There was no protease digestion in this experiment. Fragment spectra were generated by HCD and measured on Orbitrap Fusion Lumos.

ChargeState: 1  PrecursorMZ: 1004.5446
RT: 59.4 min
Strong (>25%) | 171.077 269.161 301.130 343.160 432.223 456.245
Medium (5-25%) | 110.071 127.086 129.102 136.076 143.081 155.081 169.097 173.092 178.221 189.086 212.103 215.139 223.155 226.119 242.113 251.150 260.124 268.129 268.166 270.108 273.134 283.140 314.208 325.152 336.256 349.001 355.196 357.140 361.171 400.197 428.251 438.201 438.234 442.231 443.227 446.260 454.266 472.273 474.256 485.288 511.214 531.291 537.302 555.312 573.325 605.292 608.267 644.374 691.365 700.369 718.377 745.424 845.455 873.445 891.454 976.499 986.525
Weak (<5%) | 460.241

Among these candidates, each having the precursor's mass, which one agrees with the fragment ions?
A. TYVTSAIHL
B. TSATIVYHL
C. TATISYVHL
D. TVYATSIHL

Option B, TSATIVYHL.

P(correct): 99%
Matched peaks: {"110.071": "imm. H", "136.076": "imm. Y", "155.081": "int(AT-H2O)", "173.092": "int(AT)", "189.086": "b(2)", "215.139": "int(TI)", "251.150": "y(2)-H2O", "260.124": "b(3)", "269.161": "y(2)", "273.134": "int(YH-CO)", "301.130": "int(YH)", "314.208": "int(TIV)", "343.160": "b(4)-H2O", "361.171": "b(4)", "400.197": "int(VYH)", "432.223": "y(3)", "446.260": "a(5)", "456.245": "b(5)-H2O", "474.256": "b(5)", "531.291": "y(4)", "555.312": "b(6)-H2O", "573.325": "b(6)", "644.374": "y(5)", "718.377": "b(7)-H2O", "745.424": "y(6)", "845.455": "a(8)", "873.445": "b(8)", "986.525": "parent-H2O"}